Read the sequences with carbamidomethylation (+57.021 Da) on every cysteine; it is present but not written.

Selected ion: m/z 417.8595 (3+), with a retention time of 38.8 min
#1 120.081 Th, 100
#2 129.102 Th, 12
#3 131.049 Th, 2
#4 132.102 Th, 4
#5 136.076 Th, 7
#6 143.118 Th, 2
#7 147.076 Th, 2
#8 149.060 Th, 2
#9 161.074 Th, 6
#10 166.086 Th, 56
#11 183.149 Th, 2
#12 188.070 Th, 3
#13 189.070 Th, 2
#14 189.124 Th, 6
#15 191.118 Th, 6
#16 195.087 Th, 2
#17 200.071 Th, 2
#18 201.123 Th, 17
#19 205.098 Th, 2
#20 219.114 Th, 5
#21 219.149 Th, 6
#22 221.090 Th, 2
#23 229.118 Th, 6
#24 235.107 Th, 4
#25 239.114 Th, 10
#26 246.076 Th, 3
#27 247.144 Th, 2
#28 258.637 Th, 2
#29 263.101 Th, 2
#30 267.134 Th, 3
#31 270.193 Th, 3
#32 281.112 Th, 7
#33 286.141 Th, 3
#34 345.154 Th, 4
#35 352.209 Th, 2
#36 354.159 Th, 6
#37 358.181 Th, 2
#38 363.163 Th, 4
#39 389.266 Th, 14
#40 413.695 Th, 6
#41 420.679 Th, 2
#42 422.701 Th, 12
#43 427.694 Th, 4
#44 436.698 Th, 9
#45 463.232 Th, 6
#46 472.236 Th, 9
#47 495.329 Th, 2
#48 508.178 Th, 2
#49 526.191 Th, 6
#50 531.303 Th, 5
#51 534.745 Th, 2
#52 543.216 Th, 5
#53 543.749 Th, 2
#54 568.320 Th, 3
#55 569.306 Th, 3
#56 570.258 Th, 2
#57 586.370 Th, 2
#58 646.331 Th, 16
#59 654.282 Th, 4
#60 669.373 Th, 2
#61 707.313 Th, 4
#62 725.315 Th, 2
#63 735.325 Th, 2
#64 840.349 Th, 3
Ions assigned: 166.09 = y1, 281.11 = y2, 239.11 = b2, 526.19 = b5, 654.28 = b6, 725.32 = b7, 363.16 = b7(2+), 436.70 = b8(2+), 543.75 = b10(2+), 263.10 = y2-H2O, 508.18 = b5-H2O, 707.31 = b7-H2O, 354.16 = b7-H2O(2+), 427.69 = b8-H2O(2+), 534.75 = b10-H2O(2+), 191.12 = int AF-CO, 219.11 = int AF, 219.15 = int FV-CO, 247.14 = int FV, 120.08 = imm(F)
Putative IDs:
1) HTDGDKAFVDF (99%)
Elemental formula: C56H78N14O19
Precursor mass error: -0.1 ppm
Bond coverage: 7 of 10
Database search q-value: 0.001
Source protein: Complement component 1 Q subcomponent-binding protein, mitochondrial (C1QBP, Q07021)
Location: 75-85
Organism: Homo sapiens
Neutral mass: 1250.557 Da

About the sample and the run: Source species: Homo sapiens. The sample: strain: HEK 293T; extract: chymotrypsin digest. Protease: chymotrypsin. Recorded with HCD fragmentation (instrument: Q Exactive).